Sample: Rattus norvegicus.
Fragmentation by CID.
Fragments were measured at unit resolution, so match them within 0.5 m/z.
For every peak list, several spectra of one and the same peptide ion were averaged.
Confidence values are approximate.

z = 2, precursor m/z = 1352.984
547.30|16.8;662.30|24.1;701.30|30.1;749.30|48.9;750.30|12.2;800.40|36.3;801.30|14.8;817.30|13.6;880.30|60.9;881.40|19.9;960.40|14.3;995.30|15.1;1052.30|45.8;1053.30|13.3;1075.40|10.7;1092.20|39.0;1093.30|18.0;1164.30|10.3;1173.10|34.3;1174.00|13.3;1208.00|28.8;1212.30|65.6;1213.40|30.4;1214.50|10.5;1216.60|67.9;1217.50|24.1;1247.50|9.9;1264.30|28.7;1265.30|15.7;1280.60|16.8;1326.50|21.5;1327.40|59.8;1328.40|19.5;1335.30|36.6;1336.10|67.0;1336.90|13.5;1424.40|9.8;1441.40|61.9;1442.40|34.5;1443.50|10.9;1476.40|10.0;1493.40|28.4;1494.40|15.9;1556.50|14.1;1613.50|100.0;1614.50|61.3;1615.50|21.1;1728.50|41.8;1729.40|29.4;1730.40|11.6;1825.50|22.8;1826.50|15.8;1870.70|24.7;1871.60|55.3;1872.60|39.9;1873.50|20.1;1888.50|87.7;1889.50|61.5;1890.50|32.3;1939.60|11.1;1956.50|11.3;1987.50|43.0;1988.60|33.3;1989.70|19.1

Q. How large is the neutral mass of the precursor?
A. In daltons, 2703.953, from (m/z − 1.00728) × 2.

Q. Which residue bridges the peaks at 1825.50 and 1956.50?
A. The residue mass of methionine (M) is 131.04, which matches the gap of 131.00.

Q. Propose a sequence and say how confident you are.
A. C(cam)ISGNWVC(cam)DGDNDC(cam)GDMSDEDQR
Chance of being right: 0.99

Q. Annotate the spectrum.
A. 547.30 = y4, 662.30 = y5, 749.30 = y6, 750.30 = y6 iso1, 817.30 = b7, 880.30 = y7, 881.40 = y7 iso1, 960.40 = b8-NH3, 995.30 = y8, 1052.30 = y9, 1053.30 = y9 iso1, 1075.40 = b9-NH3, 1092.20 = b9, 1093.30 = b9 iso1, 1173.10 = y20++, 1212.30 = y10, 1213.40 = y10 iso1, 1216.60 = y21++, 1264.30 = b11, 1265.30 = b11 iso1, 1327.40 = y11, 1328.40 = y11 iso1, 1424.40 = y12-NH3, 1441.40 = y12, 1442.40 = y12 iso1, 1476.40 = b13-NH3, 1493.40 = b13, 1494.40 = b13 iso1, 1556.50 = y13, 1613.50 = y14, 1614.50 = y14 iso1, 1728.50 = y15, 1729.40 = y15 iso1, 1825.50 = b16, 1826.50 = b16 iso1, 1888.50 = y16, 1889.50 = y16 iso1, 1939.60 = b17-NH3, 1956.50 = b17, 1987.50 = y17, 1988.60 = y17 iso1

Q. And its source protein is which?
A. Low-density lipoprotein receptor-related protein 2 (Lrp2, P98158), residues 2920 to 2942.

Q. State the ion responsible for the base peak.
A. That peak, m/z 1613.50, is y14: the last 14 residues (GDNDCGDMSDEDQR), charge 1+.

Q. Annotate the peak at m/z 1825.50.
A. Assignment for m/z 1825.50: b16, i.e. the first 16 residues (CISGNWVCDGDNDCGD), charge 1+.

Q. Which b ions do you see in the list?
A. b7, b9, b11, b13, b16 and b17.